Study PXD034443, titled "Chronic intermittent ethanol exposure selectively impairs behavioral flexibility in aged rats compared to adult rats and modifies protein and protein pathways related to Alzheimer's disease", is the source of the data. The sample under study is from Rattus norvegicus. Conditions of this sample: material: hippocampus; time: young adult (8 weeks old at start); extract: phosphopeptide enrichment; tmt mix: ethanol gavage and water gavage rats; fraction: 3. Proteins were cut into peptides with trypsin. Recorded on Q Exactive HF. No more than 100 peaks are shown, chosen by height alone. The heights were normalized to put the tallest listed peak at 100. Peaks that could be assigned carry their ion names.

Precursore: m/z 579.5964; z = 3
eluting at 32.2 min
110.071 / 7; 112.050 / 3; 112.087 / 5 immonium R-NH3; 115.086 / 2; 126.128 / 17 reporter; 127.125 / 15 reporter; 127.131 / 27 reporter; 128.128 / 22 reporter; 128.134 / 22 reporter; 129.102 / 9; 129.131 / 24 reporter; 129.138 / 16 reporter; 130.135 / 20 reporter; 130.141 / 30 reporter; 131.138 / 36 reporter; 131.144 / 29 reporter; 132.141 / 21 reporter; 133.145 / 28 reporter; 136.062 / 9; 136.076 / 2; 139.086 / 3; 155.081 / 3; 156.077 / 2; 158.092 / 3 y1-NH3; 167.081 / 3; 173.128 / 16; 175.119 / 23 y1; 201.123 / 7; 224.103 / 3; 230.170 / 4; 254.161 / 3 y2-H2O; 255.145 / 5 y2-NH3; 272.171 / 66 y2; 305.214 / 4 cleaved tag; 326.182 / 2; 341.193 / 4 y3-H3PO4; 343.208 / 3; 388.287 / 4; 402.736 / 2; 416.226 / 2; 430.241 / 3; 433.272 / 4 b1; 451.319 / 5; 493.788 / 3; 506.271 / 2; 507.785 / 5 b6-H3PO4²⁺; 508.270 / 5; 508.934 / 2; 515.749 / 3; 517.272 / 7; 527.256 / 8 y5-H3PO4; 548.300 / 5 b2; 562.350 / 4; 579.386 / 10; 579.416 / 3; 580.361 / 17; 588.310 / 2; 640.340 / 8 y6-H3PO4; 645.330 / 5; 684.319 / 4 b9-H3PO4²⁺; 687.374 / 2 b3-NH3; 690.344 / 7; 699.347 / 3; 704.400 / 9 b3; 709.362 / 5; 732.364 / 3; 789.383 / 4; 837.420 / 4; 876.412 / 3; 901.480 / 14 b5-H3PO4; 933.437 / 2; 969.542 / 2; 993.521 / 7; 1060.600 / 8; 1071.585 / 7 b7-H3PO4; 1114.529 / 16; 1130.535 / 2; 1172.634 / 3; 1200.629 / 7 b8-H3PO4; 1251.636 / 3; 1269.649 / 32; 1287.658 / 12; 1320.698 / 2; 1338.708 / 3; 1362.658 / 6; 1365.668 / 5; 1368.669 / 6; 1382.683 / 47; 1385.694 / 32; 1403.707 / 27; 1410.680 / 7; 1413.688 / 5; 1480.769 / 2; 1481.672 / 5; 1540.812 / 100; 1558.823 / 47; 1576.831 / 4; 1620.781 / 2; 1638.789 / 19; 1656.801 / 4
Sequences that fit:
1) [+304.2071]-QDRQS[+79.9663]LGES[+79.9663]PR	0.99
Chemical formula: C58[13C]7H112N20[15N]2O29P2
Mass error: +3.3 ppm
Bonds covered: 5 of 10
Measured neutral mass: 1735.767 Da
Residues whose order the peaks leave open: Q4-S9